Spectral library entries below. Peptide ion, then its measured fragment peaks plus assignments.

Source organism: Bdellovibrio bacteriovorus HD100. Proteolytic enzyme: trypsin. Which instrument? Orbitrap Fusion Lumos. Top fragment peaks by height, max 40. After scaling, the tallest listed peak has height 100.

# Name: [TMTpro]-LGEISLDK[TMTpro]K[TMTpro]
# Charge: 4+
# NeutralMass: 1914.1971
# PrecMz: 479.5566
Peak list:
1) 224.064 (8)
2) 225.041 (7)
3) 226.817 (100)
4) 226.833 (23)
5) 230.170 (8)
6) 239.094 (11)
7) 299.060 (34)
8) 300.060 (40)
9) 301.057 (13)
10) 305.213 (11) cleaved tag
11) 343.161 (10)
12) 355.069 (18)
13) 356.069 (44)
14) 372.119 (8)
15) 388.287 (9)
16) 390.302 (8) a(1)
17) 418.298 (18) b(1)
18) 442.310 (28) y(2)++
19) 451.318 (32) y(1)
20) 475.318 (22) b(2)
21) 477.252 (8)
22) 477.295 (9)
23) 490.294 (16)
24) 499.826 (49) y(3)++
25) 517.365 (15)
26) 519.343 (8)
27) 556.368 (19) y(4)++
28) 576.367 (21) a(3)
29) 599.884 (42) y(5)++
30) 603.355 (6)
31) 604.361 (86) b(3)
32) 717.443 (13) b(4)
33) 744.444 (19)
34) 755.429 (8)
35) 786.466 (18) b(5)-H2O
36) 837.514 (7)
37) 950.602 (7)
38) 979.643 (6)
39) 1037.627 (12)
40) 1042.640 (7)
Match confidence: very strong

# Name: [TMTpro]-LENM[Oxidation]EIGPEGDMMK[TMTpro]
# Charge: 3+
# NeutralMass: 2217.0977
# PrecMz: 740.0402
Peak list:
1) 226.822 (100)
2) 227.102 (8)
3) 230.170 (14)
4) 284.124 (13) internal-GPE
5) 305.215 (16) cleaved tag
6) 369.260 (9)
7) 399.152 (10) internal-PEGD
8) 404.714 (27)
9) 418.300 (19) b(1)
10) 451.319 (48) y(1)
11) 453.810 (8)
12) 456.173 (12)
13) 468.275 (10)
14) 540.318 (8)
15) 582.360 (46) y(2)
16) 609.339 (10)
17) 626.350 (9)
18) 627.349 (65)
19) 661.385 (25) b(3)
20) 663.364 (13)
21) 712.442 (24)
22) 713.401 (10) y(3)
23) 722.427 (10)
24) 731.489 (19)
25) 850.281 (8)
26) 873.462 (15) b(5)-CH4SO
27) 885.449 (10) y(5)
28) 932.854 (10)
29) 937.461 (29) b(5)
30) 978.546 (9)
31) 1050.557 (14) b(6)
32) 1051.545 (8)
33) 1107.577 (13) b(7)
34) 1168.577 (15) y(8)
35) 1317.856 (12)
36) 1318.868 (16)
37) 1319.856 (8)
38) 1321.875 (23)
39) 1322.875 (34)
40) 2177.143 (8)
Match confidence: very strong

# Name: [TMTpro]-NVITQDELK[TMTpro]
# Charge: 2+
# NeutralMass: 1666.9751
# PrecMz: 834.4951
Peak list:
1) 226.822 (24)
2) 230.170 (23)
3) 233.180 (15)
4) 305.214 (21) cleaved tag
5) 388.288 (11)
6) 419.258 (63) b(1)
7) 428.317 (66)
8) 429.321 (69)
9) 434.258 (10)
10) 451.320 (68) y(1)
11) 490.331 (26) a(2)
12) 518.326 (80) b(2)
13) 521.289 (9)
14) 564.404 (32) y(2)
15) 603.415 (10) a(3)
16) 631.410 (74) b(3)
17) 693.447 (42) y(3)
18) 732.457 (27) b(4)
19) 763.416 (55)
20) 808.478 (22) y(4)
21) 825.490 (18) p-H2O++
22) 825.982 (27) p-NH3++
23) 860.515 (16) b(5)
24) 919.502 (9) y(5)-NH3
25) 936.531 (21) y(5)
26) 975.543 (44) b(6)
27) 1037.580 (64) y(6)
28) 1104.586 (39) b(7)
29) 1150.664 (28) y(7)
30) 1217.669 (35) b(8)
31) 1249.730 (11) y(8)
32) 1363.778 (15)
33) 1435.810 (10)
34) 1438.816 (13)
35) 1489.825 (13)
36) 1493.834 (9)
37) 1495.846 (8)
38) 1506.846 (100)
39) 1510.857 (62)
40) 1512.865 (56)
Match confidence: very strong

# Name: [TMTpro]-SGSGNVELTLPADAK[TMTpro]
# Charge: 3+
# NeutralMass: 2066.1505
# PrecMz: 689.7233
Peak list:
1) 169.097 (6) internal-PA
2) 197.128 (6)
3) 225.123 (7)
4) 226.822 (8)
5) 229.118 (3) internal-VE
6) 284.124 (6) internal-PAD
7) 305.214 (4) cleaved tag
8) 308.160 (12)
9) 326.170 (7)
10) 345.180 (4)
11) 354.185 (11)
12) 355.161 (3) internal-PADA
13) 381.209 (6)
14) 389.722 (6)
15) 395.206 (7)
16) 403.240 (26) y(5)++
17) 403.718 (37)
18) 451.319 (19) y(1)
19) 459.727 (8)
20) 468.240 (17)
21) 522.356 (26) y(2)
22) 524.783 (4)
23) 536.298 (8) b(3)
24) 557.788 (5)
25) 566.301 (6)
26) 575.306 (11) b(4)-H2O
27) 593.319 (9) b(4)
28) 637.383 (24) y(3)
29) 706.360 (5)
30) 707.362 (69) b(5)
31) 708.421 (17) y(4)
32) 778.436 (8) a(6)
33) 804.470 (6)
34) 805.473 (100) y(5)
35) 806.423 (38) b(6)
36) 918.558 (5) y(6)
37) 935.473 (44) b(7)
38) 1048.556 (8) b(8)
39) 1131.593 (20) b(9)-H2O
40) 1149.604 (8) b(9)
Match confidence: very strong